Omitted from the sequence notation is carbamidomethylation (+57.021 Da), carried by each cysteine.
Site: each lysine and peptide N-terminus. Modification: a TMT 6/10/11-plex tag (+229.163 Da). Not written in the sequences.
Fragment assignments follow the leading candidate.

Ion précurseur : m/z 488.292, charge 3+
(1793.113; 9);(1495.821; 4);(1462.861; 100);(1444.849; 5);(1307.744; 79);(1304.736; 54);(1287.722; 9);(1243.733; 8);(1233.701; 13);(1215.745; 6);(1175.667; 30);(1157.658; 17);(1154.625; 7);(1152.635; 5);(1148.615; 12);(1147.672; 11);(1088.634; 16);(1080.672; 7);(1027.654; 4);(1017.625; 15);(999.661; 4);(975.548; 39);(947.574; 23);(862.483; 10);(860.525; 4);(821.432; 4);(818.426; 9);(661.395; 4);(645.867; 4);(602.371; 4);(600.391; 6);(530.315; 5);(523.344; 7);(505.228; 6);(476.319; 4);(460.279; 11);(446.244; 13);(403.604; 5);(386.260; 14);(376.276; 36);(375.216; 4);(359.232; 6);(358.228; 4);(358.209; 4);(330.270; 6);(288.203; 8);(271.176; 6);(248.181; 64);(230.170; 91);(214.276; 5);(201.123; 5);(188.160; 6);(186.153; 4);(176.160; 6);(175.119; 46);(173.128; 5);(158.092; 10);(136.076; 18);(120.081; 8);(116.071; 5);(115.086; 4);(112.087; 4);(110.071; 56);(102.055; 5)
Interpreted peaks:
112.087 → immonium R-NH3
158.092 → y_1-NH3
175.119 → y_1
230.170 → tag ion
271.176 → y_2-NH3
288.203 → y_2
358.209 → y_3-NH3
446.244 → b_2
530.315 → internal DKG
860.525 → b_4
975.548 → b_5
1017.625 → y_7
1088.634 → b_6
1147.672 → a_7
1157.658 → b_7-H2O
1175.667 → b_7
1462.861 → parent
Candidate: TDKGDLSLR (prob. 0.99)
Mods: only the fixed ones
Elemental formula: C57[13C]8H113N15[15N]2O20
Matched intensity: 42%
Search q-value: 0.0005
Organism: Homo sapiens
Neutral mass: 1461.854 Da

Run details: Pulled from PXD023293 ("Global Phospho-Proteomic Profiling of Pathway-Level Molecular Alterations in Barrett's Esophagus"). Sample origin: Homo sapiens. Sample details: material: esophageal biopsy; multiplexed: Barrett's esophagus, paired adjacent normal and non-Barrett's control biopsies. Protease: trypsin. Data acquired on Q Exactive HF-X. Charge deconvolution was applied to those fragments whose charge was readable.